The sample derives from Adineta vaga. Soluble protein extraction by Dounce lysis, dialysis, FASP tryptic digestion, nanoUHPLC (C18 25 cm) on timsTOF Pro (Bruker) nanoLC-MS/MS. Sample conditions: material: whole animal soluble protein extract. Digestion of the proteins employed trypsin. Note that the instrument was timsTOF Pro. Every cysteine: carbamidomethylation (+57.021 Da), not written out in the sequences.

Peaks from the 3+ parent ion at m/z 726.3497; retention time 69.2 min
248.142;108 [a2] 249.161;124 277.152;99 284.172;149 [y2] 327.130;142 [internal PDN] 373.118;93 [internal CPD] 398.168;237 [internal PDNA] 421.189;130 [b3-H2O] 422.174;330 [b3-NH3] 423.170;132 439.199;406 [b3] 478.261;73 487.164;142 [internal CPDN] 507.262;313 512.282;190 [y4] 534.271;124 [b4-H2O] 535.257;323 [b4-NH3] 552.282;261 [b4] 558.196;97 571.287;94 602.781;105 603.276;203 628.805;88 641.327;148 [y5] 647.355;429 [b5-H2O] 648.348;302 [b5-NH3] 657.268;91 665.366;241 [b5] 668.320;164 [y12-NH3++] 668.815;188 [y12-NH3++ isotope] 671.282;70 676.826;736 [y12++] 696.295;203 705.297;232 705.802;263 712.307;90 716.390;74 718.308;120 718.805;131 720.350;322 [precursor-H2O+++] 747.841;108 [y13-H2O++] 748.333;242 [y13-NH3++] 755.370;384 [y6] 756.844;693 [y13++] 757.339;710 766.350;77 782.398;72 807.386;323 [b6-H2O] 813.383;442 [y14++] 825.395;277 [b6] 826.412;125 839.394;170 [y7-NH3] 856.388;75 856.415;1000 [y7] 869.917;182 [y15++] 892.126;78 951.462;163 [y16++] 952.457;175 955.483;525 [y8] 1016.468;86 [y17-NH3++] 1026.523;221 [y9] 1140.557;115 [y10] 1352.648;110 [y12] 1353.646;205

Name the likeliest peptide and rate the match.
- QFYILCPDNAVTNEIDHK (0.99)

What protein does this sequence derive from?
Uncharacterized protein (JYZ213_LOCUS8862, A0A813XBK5, Adineta steineri), residues 204 to 221 (other genes whose proteins hold it: 2).

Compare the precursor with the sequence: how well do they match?
The computed m/z is 726.3492; the error is therefore +0.6 ppm.

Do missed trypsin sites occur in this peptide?
None present.